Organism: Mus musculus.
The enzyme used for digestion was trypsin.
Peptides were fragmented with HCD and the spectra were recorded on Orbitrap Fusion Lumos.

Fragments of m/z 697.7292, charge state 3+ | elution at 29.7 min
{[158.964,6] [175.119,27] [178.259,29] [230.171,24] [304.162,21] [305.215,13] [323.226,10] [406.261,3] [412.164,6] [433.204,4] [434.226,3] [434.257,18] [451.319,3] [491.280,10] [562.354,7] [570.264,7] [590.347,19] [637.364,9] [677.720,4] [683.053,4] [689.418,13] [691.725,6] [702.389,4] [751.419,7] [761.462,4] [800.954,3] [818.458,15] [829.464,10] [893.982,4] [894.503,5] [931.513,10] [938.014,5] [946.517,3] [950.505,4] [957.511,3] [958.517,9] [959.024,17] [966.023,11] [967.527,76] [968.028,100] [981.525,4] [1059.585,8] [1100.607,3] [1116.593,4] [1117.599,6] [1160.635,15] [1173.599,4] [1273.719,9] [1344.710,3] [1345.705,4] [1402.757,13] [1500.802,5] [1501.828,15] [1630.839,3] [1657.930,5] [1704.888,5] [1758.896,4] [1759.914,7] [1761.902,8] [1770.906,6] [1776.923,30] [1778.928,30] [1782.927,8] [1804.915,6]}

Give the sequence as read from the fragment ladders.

The precursor appears at m/z 697.7292 with charge 3+; its neutral mass is 2090.166 Da.

y ladder, starting at 19.018 for water plus a proton, read from the C-terminus:
y1 175.119: +156.101 = R
y2 304.162: +129.043 = E
y3 433.204: +129.042 = E
y4 570.264: +137.060 = H
y6 1059.585: +489.321 = a gap consistent with G + K(+304.21)
y7 1160.635: +101.050 = T
y8 1273.719: +113.084 = L/I
y9 1402.757: +129.038 = E
y10 1501.828: +99.071 = V
y? 1657.930: +156.102 = a gap consistent with R, or G + V
What remains between the final y ion and the whole peptide (MH+)? 433.24 = E with the terminal +304.21

b ions: N-terminus first, starting mass one proton (1.007):
b1 434.257: +433.250 = E with the terminal +304.21
b2 491.280: +57.023 = G
b3 590.347: +99.067 = V
b4 689.418: +99.071 = V
b5 818.458: +129.040 = E

That gives (tmtpro)-EGVVELT<489.321>HEER; these steps do not settle the rest. Leu and Ile weigh the same, so both are written L.

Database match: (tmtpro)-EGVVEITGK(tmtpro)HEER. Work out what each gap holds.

- GK(tmtpro): calculated 489.324, observed 489.321
Its calculated mass is 2090.162 Da, and the precursor gives 2090.166.

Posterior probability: 0.99
Peak labels: y1 175.119, y2 304.162, whole tag 305.215, a1 406.261, y3 433.204, b1 434.257, b2 491.280, a3 562.354, y4 570.264, b3 590.347, y8^2+ 637.364, b4 689.418, parent-H2O^3+ 691.725, y10^2+ 751.419, b9^2+ 761.462, y11^2+ 800.954, b5 818.458, y12^2+ 829.464, b11^2+ 894.503, b12^2+ 959.024, y6 1059.585, y7 1160.635, y8 1273.719, y9 1402.757, y10 1501.828, y12 1657.930